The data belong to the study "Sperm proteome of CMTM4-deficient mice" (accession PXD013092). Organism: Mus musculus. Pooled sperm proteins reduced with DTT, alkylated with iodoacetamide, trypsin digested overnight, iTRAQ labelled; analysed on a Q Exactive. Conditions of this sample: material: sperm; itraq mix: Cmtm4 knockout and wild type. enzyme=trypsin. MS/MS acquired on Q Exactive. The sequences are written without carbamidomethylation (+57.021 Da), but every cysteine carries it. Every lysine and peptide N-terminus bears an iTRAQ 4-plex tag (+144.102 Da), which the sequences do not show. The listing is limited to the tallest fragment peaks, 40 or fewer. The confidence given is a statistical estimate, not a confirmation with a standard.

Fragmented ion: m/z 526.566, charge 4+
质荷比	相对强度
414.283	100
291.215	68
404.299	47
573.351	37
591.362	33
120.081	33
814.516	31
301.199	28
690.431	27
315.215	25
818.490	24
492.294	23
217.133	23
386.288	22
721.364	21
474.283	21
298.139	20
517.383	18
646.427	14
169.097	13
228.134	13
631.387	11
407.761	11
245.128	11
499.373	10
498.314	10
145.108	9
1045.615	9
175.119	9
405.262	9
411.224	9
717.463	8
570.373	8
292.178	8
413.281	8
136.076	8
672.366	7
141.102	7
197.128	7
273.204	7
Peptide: FLSVVQLNPFPAELIK - secure
Modifications: only the fixed ones | Chemical formula: C96[13C]6H163N21[15N]2O24 | Theoretical neutral mass: 2102.2383 Da | Bond coverage: 13 of 15 | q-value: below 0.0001 | Source protein: Prominin-2 (Prom2, Q3UUY6) | Observed mass: 2102.235 Da
Interpreted peaks: 291.215 -> y1, 404.299 -> y2, 517.383 -> y3, 646.427 -> y4, 717.463 -> y5, 814.516 -> y6, 407.761 -> y6(2+), 292.178 -> b1, 405.262 -> b2, 492.294 -> b3, 591.362 -> b4, 690.431 -> b5, 818.490 -> b6, 1045.615 -> b8, 273.204 -> y1-H2O, 386.288 -> y2-H2O, 499.373 -> y3-H2O, 474.283 -> b3-H2O, 573.351 -> b4-H2O, 141.102 -> int(PA-CO), 169.097 -> int(PA), 217.133 -> int(PF-CO), 228.134 -> int(VQ), 245.128 -> int(PF), 298.139 -> int(PAE), 411.224 -> int(PAEL), 120.081 -> imm(F), 145.108 -> intact tag